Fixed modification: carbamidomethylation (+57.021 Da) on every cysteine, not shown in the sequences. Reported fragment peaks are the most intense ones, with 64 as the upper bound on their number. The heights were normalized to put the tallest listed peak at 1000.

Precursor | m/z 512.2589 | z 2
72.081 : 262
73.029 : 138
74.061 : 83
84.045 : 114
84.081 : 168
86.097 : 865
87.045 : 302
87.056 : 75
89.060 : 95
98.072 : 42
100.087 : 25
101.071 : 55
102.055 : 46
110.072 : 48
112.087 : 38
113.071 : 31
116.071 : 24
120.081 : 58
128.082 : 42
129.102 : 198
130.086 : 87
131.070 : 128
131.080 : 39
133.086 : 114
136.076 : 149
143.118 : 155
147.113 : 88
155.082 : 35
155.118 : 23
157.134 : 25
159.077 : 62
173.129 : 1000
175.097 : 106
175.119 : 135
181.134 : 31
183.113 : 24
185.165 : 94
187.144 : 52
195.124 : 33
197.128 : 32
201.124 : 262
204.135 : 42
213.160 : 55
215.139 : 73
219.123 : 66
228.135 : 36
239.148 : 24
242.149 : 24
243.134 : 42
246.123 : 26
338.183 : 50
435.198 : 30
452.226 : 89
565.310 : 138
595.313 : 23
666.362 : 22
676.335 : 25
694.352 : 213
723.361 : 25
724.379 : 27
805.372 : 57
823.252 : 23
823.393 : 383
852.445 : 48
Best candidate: SLEELNYR (prob. 99%)
Modified residues: none; Monoisotopic mass: 1022.5033 Da; Error: -0.0 ppm; Intensity explained: 54%; Bonds covered: 6 of 7; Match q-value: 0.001; Residues whose order the peaks leave open: S1-L2
Fragment ions: 84.045 -> imm E-H2O, 86.097 -> imm L/I, 87.056 -> imm N, 102.055 -> imm E, 112.087 -> imm R-NH3, 136.076 -> imm Y, 173.129 -> a2, 175.119 -> y1, 183.113 -> b2-H2O, 201.124 -> b2, 215.139 -> LE-CO internal, 228.135 -> LN internal, 243.134 -> LE internal, 338.183 -> y2, 435.198 -> y3-NH3, 452.226 -> y3, 565.310 -> y4, 694.352 -> y5, 823.393 -> y6

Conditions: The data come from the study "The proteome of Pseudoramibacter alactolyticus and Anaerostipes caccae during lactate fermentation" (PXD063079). Species in the dataset: Anaerostipes caccae and Pseudoramibacter alactolyticus. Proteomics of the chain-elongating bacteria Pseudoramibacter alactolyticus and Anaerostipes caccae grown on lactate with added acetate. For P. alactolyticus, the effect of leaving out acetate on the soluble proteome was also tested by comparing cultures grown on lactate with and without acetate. Peptides were generated by digestion with trypsin. Instrument: Q Exactive (fragmentation by HCD).